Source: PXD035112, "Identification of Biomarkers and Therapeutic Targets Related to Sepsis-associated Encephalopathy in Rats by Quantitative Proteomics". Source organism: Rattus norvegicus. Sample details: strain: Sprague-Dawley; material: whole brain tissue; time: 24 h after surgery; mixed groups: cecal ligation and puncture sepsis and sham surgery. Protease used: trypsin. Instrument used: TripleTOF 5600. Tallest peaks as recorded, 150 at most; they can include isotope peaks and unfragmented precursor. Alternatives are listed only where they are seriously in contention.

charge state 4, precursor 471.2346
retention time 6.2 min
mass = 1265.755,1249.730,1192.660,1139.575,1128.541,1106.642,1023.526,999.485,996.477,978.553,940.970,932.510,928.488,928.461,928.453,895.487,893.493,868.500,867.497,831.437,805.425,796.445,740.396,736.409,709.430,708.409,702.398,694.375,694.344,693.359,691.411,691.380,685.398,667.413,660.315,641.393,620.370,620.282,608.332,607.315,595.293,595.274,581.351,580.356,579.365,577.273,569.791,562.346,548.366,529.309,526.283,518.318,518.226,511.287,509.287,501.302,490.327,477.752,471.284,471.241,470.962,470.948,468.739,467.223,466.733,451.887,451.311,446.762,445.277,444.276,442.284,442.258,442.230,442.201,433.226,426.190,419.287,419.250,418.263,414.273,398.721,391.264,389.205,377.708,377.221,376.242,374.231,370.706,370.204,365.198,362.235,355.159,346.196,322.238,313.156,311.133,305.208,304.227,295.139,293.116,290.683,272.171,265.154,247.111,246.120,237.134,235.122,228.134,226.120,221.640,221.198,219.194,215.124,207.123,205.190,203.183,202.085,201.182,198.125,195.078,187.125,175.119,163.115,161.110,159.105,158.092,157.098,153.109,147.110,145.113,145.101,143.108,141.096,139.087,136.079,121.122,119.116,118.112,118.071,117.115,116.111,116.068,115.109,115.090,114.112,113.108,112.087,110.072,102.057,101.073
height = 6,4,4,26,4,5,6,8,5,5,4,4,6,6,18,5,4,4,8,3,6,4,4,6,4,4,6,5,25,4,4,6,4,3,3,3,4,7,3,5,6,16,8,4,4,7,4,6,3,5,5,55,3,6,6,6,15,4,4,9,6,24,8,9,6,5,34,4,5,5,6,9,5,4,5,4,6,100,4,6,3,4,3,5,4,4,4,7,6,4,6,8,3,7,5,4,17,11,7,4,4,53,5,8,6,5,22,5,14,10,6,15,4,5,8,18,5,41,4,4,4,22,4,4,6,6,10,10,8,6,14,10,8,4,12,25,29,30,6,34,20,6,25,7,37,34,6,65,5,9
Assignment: [+304.2054]-HSPQEAPHVQYER (near certain, 99%)
Protein: Ciliary neurotrophic factor receptor subunit alpha (Cntfr, Q08406)
Position in protein: 25-37
Organism: Rattus norvegicus
Residues whose order the peaks leave open: P3-Q4, Y11-E12
Labelled peaks:
110.072	imm. H
112.087	imm. R-NH3
113.108	reporter
114.112	reporter
115.109	reporter
116.111	reporter
117.115	reporter
118.112	reporter
119.116	reporter
121.122	reporter
158.092	y1-NH3
175.119	y1
221.640	b1(2+)
265.154	b2(2+)
355.159	PQE internal
377.708	b4(2+)
414.273	a1
433.226	b5-H2O(2+)
442.230	b5(2+)
451.887	y11(3+)
466.733	precursor-H2O(4+)
467.223	y3
468.739	b6-H2O(2+)
471.241	precursor(4+)
477.752	b6(2+)
501.302	a2
511.287	b2-H2O
526.283	b7(2+)
529.309	b2
577.273	y4-H2O
595.293	y4
620.282	y10-NH3(2+)
694.344	y5
736.409	b4-H2O
928.461	y7
999.485	y8
1128.541	y9